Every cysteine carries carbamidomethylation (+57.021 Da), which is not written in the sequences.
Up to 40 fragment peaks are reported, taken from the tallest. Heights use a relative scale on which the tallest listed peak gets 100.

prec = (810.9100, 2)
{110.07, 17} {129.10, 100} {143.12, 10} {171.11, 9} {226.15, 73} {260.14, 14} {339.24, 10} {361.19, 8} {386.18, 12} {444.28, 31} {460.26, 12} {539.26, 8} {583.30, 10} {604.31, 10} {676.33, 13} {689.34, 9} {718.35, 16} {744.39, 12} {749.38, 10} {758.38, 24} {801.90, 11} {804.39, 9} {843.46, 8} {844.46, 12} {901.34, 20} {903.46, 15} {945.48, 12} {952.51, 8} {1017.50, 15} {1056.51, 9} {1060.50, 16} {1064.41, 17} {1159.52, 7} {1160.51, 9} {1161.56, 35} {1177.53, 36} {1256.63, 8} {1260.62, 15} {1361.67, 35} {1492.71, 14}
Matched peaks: 444.28 (y4), 604.31 (y5), 718.35 (y6), 945.48 (y8), 1060.50 (y9), 1161.56 (y10), 1260.62 (y11), 1361.67 (y12), 1492.71 (y13), 260.14 (b2), 361.19 (b3), 460.26 (b4), 676.33 (b6), 804.39 (b7), 903.46 (b8), 1017.50 (b9), 1177.53 (b10), 758.38 (b13 2+), 1159.52 (b10-H2O), 1160.51 (b10-NH3), 749.38 (b13-H2O 2+), 801.90 (p-H2O 2+), 226.15 (int(PK)), 339.24 (int(PKL)), 386.18 (int(CPK))
Proposed sequence: KMTVTDQVNCPKLS (0.99)
Modifications: only the fixed ones
Elemental formula: C67H117N19O23S2
Precursor error: +2.7 ppm
Explained intensity: 64%
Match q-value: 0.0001
From protein: Apolipoprotein D (APOD, P05090)
Location: 176-189
Species: Homo sapiens
Neutral mass: 1619.805 Da
Residues whose order the peaks leave open: P11-L13

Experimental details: Source organism: Homo sapiens. The sample: material: right atrium biopsy; clinical group: mitral valve regurgitation; fraction: 10. Peptides were generated by digestion with trypsin. The instrument in this experiment was Q Exactive; ions were fragmented by HCD.